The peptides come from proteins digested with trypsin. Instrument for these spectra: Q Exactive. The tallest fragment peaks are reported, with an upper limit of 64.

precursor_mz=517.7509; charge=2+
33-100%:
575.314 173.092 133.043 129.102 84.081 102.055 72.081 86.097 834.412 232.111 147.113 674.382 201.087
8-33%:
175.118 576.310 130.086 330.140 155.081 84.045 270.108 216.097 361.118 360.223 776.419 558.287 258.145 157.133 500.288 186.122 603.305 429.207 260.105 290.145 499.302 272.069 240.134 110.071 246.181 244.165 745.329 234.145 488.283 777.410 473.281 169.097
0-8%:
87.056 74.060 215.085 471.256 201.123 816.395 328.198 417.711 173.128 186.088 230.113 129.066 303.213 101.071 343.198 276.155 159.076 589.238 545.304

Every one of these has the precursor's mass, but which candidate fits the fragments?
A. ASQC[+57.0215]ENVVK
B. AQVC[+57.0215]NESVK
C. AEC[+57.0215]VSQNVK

C
b and y ions that find a matching peak: 3 for A, 3 for B and 10 for C.

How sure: 0.99
Identified fragments:
- 147.113: y1
- 246.181: y2
- 360.223: y3
- 488.283: y4
- 575.314: y5
- 674.382: y6
- 834.412: y7
- 417.711: y7++
- 201.087: b2
- 361.118: b3
- 129.102: y1-H2O
- 130.086: y1-NH3
- 343.198: y3-NH3
- 471.256: y4-NH3
- 558.287: y5-NH3
- 816.395: y7-H2O
- 173.092: a2
- 330.140: int SQN
- 429.207: int VSQN
- 72.081: imm V
- 84.045: imm E-H2O
- 84.081: imm K-NH3
- 87.056: imm N
- 101.071: imm Q
- 102.055: imm E
- 133.043: imm C(cam)